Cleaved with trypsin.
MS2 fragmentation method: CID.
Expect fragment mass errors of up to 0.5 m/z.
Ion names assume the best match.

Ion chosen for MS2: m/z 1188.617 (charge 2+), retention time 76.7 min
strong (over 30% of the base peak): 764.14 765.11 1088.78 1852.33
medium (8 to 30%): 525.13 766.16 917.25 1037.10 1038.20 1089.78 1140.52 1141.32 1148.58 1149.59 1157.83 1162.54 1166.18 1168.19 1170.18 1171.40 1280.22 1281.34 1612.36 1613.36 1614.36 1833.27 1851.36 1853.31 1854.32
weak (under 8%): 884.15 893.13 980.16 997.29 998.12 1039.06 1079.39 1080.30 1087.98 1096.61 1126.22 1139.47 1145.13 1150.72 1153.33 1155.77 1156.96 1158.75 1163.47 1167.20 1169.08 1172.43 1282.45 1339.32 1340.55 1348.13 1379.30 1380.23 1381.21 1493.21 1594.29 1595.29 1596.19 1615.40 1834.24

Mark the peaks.
b5	525.13
y6	764.14
b8	884.15
y7	893.13
y16-H2O^2	917.25
b9	997.29
b9 13C	998.12
y9	1037.10
y19^2	1088.78
b10	1096.61
y10	1166.18
y10 13C	1167.20
y11	1280.22
b12	1339.32
y12	1379.30
y12 13C	1380.23
b15	1612.36
b15 13C	1613.36

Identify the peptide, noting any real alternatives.
LSPQVPVYIVNEGSEPPFFTR 99%

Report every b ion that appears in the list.
b5, b8, b9, b10, b12 and b15.

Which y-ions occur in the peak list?
y6, y7, y9, y10, y11, y12 and y19.

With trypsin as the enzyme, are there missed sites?
It has none.